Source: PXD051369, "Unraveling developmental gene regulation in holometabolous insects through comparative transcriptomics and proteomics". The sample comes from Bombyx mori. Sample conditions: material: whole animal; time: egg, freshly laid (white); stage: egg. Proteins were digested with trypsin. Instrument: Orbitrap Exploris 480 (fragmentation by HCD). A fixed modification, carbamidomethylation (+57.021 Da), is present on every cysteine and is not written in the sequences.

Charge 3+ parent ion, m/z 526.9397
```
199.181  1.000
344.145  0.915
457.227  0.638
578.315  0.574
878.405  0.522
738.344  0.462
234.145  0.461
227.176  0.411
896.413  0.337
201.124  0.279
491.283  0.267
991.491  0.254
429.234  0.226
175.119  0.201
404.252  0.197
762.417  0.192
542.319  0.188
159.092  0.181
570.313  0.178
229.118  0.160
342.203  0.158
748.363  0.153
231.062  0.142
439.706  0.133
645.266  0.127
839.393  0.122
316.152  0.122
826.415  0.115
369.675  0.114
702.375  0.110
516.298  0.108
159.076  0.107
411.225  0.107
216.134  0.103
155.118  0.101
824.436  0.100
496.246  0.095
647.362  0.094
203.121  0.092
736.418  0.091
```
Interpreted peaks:
  234.145 y2 +SK
  404.252 y4 +GI
  491.283 y5 +S
  578.315 y6 +S
  738.344 y7 +C
  369.675 y7^2
  839.393 y8 +T
  896.413 y9 +G
  227.176 b2 +IL
  342.203 b3 +D
  457.227 b4 +D
  570.313 b5 +I
  216.134 y2-18
  878.405 y9-18
  439.706 y9-18^2
  991.491 y10-18
  496.246 y10-18^2
  199.181 a2
  429.234 a4
  542.319 a5
  159.076 internal GT
  201.124 internal IS
  229.118 internal LD
  231.062 internal DD
  344.145 internal LDD
Best match: ILDDILGTCSSGISK
Estimated confidence: 0.99
Other possibilities: none
Elemental formula: C66H115N17O25S | Precursor error: +0.1 ppm | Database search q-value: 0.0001 | Measured neutral mass: 1577.797 Da | Residues whose order the peaks leave open: G12-I13, S14-K15